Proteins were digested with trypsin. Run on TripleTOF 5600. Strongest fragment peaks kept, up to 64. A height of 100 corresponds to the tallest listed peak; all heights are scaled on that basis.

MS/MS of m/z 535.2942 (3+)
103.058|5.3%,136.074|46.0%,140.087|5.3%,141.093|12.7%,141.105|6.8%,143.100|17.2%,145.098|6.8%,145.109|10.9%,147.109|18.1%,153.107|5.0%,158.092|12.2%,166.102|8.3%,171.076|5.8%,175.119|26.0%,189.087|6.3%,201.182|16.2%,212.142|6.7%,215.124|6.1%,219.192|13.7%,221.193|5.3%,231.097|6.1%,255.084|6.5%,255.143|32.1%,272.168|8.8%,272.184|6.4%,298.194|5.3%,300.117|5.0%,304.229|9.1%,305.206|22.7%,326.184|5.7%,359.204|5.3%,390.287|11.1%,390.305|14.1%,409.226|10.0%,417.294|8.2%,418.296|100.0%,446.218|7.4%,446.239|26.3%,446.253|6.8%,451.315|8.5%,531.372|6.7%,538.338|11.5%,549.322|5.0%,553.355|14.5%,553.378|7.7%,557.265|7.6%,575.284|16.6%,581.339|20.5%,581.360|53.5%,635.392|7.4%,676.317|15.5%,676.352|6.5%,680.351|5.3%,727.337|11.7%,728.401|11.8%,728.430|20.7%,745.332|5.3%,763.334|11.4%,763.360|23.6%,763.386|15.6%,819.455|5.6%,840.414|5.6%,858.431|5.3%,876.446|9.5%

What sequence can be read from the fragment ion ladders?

With a charge of 3+, the precursor at m/z 535.2942 amounts to 1602.861 Da as a neutral molecule.

Stepping through the y ions from the C-terminus, beginning from water plus a proton (19.018):
y1 175.119: +156.101 = R
y2 272.168: +97.049 = P
y3 359.204: +87.036 = S
y4 446.239: +87.035 = S
y5 575.284: +129.045 = E
y6 676.317: +101.033 = T
y7 763.360: +87.043 = S
y8 876.446: +113.086 = L/I
Mass difference, last y ion to MH+: 727.42 = a gap (residues unknown)

Here is the b series, read from the N-terminus and starting from a proton (1.007):
b1 418.296: +417.289 = L/I with the terminal +304.21
b2 581.360: +163.064 = Y
b3 728.430: +147.070 = F

The peptide in the match is (+304.21)-IYFLSTESSPR, at 1602.856 Da by calculation. The mass differences alone cannot distinguish L from I.

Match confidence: 99%
Annotated peaks: 418.296 = b1; 581.360 = b2; 136.074 = immonium Y; 255.143 = y2-NH3; 446.239 = y4; 175.119 = y1; 763.360 = y7; 728.430 = b3; 575.284 = y5; 676.317 = y6; 553.355 = a2; 390.305 = a1; 158.092 = y1-NH3; 876.446 = y8; 272.168 = y2; 557.265 = y5-H2O; 189.087 = int ST; 231.097 = int TE; 171.076 = int ST-H2O; 359.204 = y3; 858.431 = y8-H2O